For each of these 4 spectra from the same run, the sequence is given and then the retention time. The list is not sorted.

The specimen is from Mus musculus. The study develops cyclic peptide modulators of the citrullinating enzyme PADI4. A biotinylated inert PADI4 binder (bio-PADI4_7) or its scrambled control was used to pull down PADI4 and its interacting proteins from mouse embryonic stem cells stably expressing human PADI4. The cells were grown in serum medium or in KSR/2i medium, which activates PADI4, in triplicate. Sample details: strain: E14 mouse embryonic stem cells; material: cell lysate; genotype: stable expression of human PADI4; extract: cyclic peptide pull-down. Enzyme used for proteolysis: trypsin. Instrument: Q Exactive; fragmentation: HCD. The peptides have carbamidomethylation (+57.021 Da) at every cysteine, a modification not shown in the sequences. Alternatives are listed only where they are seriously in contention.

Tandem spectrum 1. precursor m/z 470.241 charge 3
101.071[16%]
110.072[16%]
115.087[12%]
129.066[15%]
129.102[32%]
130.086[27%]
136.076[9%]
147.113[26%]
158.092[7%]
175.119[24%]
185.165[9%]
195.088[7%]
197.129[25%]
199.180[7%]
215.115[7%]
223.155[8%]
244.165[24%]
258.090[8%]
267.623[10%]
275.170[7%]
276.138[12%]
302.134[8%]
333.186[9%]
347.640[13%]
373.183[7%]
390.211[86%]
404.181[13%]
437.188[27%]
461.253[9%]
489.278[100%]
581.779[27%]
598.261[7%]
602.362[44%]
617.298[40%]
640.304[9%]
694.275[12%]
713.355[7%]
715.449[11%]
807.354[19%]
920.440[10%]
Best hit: GHNQPCLLVGTGR
How sure: near certain, 99%
What each peak is:
101.071[16%] "Imm-Q"
110.072[16%] "Imm-H"
115.087[12%] "none"
129.066[15%] "none"
129.102[32%] "none"
130.086[27%] "none"
136.076[9%] "none"
147.113[26%] "none"
158.092[7%] "y1-NH3"
175.119[24%] "y1"
185.165[9%] "none"
195.088[7%] "b2"
197.129[25%] "none"
199.180[7%] "none"
215.115[7%] "y2-NH3"
223.155[8%] "none"
244.165[24%] "none"
258.090[8%] "int. PC"
267.623[10%] "b5++"
275.170[7%] "none"
276.138[12%] "none"
302.134[8%] "none"
333.186[9%] "y3"
347.640[13%] "b6++"
373.183[7%] "y4-NH3"
390.211[86%] "y4"
404.181[13%] "b7++"
437.188[27%] "b4"
461.253[9%] "none"
489.278[100%] "y5"
581.779[27%] "none"
598.261[7%] "none"
602.362[44%] "y6"
617.298[40%] "none"
640.304[9%] "none"
694.275[12%] "b6"
713.355[7%] "none"
715.449[11%] "y7"
807.354[19%] "b7"
920.440[10%] "b8"
Elution time: 38.7 minutes

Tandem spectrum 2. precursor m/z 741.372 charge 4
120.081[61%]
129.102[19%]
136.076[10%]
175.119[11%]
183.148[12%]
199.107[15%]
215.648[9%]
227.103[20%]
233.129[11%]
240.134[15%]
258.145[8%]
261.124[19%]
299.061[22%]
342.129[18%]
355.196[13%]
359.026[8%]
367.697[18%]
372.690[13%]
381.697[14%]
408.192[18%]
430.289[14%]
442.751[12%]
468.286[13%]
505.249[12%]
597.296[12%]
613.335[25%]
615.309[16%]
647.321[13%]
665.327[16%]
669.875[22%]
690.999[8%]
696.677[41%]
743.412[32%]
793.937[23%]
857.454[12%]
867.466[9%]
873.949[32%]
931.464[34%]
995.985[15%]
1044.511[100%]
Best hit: EKPYFPIPEDCTFIQNVPLEDRVR
How sure: near certain, 99%
What each peak is:
120.081[61%] "Imm-F"
129.102[19%] "none"
136.076[10%] "Imm-Y"
175.119[11%] "y1"
183.148[12%] "none"
199.107[15%] "int. PE-CO"
215.648[9%] "y3++"
227.103[20%] "int. PE"
233.129[11%] "int. PY-CO"
240.134[15%] "b2-H2O"
258.145[8%] "b2"
261.124[19%] "int. PY"
299.061[22%] "none"
342.129[18%] "int. PED"
355.196[13%] "b3"
359.026[8%] "none"
367.697[18%] "none"
372.690[13%] "b6-H2O++"
381.697[14%] "b6++"
408.192[18%] "int. PYF"
430.289[14%] "y3"
442.751[12%] "y7++"
468.286[13%] "none"
505.249[12%] "none"
597.296[12%] "none"
613.335[25%] "y10++"
615.309[16%] "none"
647.321[13%] "b5-H2O"
665.327[16%] "b5"
669.875[22%] "y11++"
690.999[8%] "none"
696.677[41%] "y17+++"
743.412[32%] "y12++"
793.937[23%] "y13++"
857.454[12%] "b7-H2O"
867.466[9%] "y7-NH3"
873.949[32%] "y14++"
931.464[34%] "y15++"
995.985[15%] "y16++"
1044.511[100%] "y17++"
Elution time: 59.1 minutes

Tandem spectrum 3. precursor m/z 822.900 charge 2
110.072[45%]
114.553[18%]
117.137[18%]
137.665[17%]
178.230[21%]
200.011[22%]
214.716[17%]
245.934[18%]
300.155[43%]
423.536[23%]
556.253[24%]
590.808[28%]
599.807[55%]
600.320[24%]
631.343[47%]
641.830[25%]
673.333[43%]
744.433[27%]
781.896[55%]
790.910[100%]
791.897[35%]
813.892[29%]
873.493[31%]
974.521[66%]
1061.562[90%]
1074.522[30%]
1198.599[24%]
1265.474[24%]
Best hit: LADM[+15.9949]HSTEISLQQR
How sure: near certain, 99%
What each peak is:
110.072[45%] "Imm-H"
114.553[18%] "none"
117.137[18%] "none"
137.665[17%] "none"
178.230[21%] "none"
200.011[22%] "none"
214.716[17%] "none"
245.934[18%] "none"
300.155[43%] "b3"
423.536[23%] "none"
556.253[24%] "none"
590.808[28%] "y10-H2O++"
599.807[55%] "y10++"
600.320[24%] "none"
631.343[47%] "y5"
641.830[25%] "none"
673.333[43%] "y11++"
744.433[27%] "y6"
781.896[55%] "none"
790.910[100%] "none"
791.897[35%] "none"
813.892[29%] "parent-H2O++"
873.493[31%] "y7"
974.521[66%] "y8"
1061.562[90%] "y9"
1074.522[30%] "none"
1198.599[24%] "y10"
1265.474[24%] "none"
Elution time: 36.9 minutes

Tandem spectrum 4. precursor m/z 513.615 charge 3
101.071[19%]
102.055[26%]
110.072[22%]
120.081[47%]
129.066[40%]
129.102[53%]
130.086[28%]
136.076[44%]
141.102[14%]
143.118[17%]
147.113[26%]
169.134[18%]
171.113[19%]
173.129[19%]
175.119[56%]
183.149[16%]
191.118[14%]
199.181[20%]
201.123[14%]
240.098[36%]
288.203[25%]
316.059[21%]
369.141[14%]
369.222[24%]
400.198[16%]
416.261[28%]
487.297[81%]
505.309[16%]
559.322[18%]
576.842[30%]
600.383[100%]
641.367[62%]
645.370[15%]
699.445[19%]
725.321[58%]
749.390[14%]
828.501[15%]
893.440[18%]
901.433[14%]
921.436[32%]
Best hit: EQEAREPVLAQLR
How sure: near certain, 99%
What each peak is:
101.071[19%] "Imm-Q"
102.055[26%] "a1"
110.072[22%] "none"
120.081[47%] "none"
129.066[40%] "none"
129.102[53%] "none"
130.086[28%] "none"
136.076[44%] "none"
141.102[14%] "none"
143.118[17%] "none"
147.113[26%] "none"
169.134[18%] "none"
171.113[19%] "none"
173.129[19%] "none"
175.119[56%] "y1"
183.149[16%] "none"
191.118[14%] "none"
199.181[20%] "none"
201.123[14%] "none"
240.098[36%] "b2-H2O"
288.203[25%] "y2"
316.059[21%] "none"
369.141[14%] "b3-H2O"
369.222[24%] "none"
400.198[16%] "none"
416.261[28%] "y3"
487.297[81%] "y4"
505.309[16%] "none"
559.322[18%] "none"
576.842[30%] "y10++"
600.383[100%] "y5"
641.367[62%] "y11++"
645.370[15%] "none"
699.445[19%] "y6"
725.321[58%] "b6-H2O"
749.390[14%] "none"
828.501[15%] "none"
893.440[18%] "none"
901.433[14%] "none"
921.436[32%] "b8-H2O"
Elution time: 43.2 minutes